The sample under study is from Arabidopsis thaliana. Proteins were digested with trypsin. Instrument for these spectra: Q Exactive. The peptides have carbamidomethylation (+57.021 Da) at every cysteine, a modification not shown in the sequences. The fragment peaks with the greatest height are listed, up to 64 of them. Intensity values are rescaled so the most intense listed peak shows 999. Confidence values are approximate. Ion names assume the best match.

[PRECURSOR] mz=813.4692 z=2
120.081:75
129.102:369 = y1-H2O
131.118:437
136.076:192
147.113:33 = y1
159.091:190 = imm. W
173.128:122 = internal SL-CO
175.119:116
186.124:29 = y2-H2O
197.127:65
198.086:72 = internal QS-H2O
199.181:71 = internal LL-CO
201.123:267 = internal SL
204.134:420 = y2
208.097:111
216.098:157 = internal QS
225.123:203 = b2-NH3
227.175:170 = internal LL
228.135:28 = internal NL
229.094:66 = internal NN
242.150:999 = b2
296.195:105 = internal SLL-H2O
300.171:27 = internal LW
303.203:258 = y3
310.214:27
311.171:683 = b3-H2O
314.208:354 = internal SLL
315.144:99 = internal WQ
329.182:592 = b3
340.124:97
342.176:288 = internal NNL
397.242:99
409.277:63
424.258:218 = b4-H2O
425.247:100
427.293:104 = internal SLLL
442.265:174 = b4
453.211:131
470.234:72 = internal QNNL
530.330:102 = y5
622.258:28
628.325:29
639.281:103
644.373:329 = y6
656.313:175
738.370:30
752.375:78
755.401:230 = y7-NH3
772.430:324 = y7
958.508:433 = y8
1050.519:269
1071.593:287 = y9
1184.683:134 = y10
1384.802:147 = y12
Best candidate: LQSLLLWQNNLVGK
P(correct): 99%
Not ruled out: -
PTMs: none
Theoretical neutral mass: 1624.9301 Da
Share of listed intensity explained: 79%
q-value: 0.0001
Precursor neutral mass: 1624.924 Da
Residues the ladder does not order: L1-Q2, N10-L11